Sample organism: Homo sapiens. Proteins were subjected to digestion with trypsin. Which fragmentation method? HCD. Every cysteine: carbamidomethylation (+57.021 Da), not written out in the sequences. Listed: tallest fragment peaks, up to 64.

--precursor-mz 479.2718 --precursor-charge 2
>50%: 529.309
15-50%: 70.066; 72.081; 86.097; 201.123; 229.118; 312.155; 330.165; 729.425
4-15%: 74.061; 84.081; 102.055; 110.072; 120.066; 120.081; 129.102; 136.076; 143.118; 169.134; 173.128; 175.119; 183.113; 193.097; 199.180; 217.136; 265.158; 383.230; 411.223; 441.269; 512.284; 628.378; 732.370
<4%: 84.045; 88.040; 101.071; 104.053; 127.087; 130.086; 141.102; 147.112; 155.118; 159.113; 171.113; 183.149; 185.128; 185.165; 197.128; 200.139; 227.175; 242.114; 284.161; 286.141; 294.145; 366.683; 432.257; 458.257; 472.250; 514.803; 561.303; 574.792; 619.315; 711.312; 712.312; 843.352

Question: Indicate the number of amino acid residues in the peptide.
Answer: The peptide is 9 residues long.

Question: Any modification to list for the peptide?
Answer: Yes. Modification list: deamidation on N1.

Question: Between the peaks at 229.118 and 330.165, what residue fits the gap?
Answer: The separation is 101.047, consistent with threonine (T) at residue mass 101.048.

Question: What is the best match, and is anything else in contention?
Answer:
1) N(+0.98)LTVPGSLR | 99%

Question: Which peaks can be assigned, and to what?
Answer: 175.119 (y1); 432.257 (y4); 529.309 (y5); 265.158 (y5^2); 628.378 (y6); 729.425 (y7); 229.118 (b2); 330.165 (b3); 512.284 (y5-NH3); 312.155 (b3-H2O); 411.223 (b4-H2O); 88.040 (a1); 201.123 (a2); 169.134 (int VP-CO); 197.128 (int VP); 242.114 (int PGS); 70.066 (P immonium); 72.081 (V immonium); 74.061 (T immonium); 86.097 (L/I immonium)